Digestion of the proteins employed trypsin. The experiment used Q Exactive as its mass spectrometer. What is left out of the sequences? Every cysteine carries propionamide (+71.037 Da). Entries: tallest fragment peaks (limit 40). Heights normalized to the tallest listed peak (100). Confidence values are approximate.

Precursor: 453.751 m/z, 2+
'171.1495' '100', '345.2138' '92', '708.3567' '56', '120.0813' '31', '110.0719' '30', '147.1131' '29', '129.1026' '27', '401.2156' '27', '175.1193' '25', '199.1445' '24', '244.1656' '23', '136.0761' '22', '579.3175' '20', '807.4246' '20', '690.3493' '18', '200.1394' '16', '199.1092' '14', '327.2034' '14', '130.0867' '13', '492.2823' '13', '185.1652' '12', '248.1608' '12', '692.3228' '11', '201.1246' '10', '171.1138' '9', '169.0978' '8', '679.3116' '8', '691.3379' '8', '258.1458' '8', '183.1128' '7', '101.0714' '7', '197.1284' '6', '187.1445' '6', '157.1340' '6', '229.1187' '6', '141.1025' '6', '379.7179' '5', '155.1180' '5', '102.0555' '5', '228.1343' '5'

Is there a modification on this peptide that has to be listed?
No modifications to list.

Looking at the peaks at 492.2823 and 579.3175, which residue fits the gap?
The step is 87.0352; serine (S) has residue mass 87.0320 and matches it.

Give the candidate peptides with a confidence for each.
VVESFPTK (99%)

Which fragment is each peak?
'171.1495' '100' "a(2)", '345.2138' '92' "y(3)", '708.3567' '56' "y(6)", '120.0813' '31' "imm. F", '110.0719' '30' "unknown", '147.1131' '29' "y(1)", '129.1026' '27' "y(1)-H2O", '401.2156' '27' "unknown", '175.1193' '25' "unknown", '199.1445' '24' "b(2)", '244.1656' '23' "unknown", '136.0761' '22' "unknown", '579.3175' '20' "y(5)", '807.4246' '20' "y(7)", '690.3493' '18' "y(6)-H2O", '200.1394' '16' "unknown", '199.1092' '14' "int. PT", '327.2034' '14' "y(3)-H2O", '130.0867' '13' "y(1)-NH3", '492.2823' '13' "y(4)", '185.1652' '12' "unknown", '248.1608' '12' "y(2)", '692.3228' '11' "unknown", '201.1246' '10' "int. VE-CO", '171.1138' '9' "int. PT-CO", '169.0978' '8' "unknown", '679.3116' '8' "unknown", '691.3379' '8' "unknown", '258.1458' '8' "unknown", '183.1128' '7' "unknown", '101.0714' '7' "unknown", '197.1284' '6' "unknown", '187.1445' '6' "unknown", '157.1340' '6' "unknown", '229.1187' '6' "int. VE", '141.1025' '6' "unknown", '379.7179' '5' "unknown", '155.1180' '5' "unknown", '102.0555' '5' "imm. E", '228.1343' '5' "unknown"

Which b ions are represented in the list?
b2.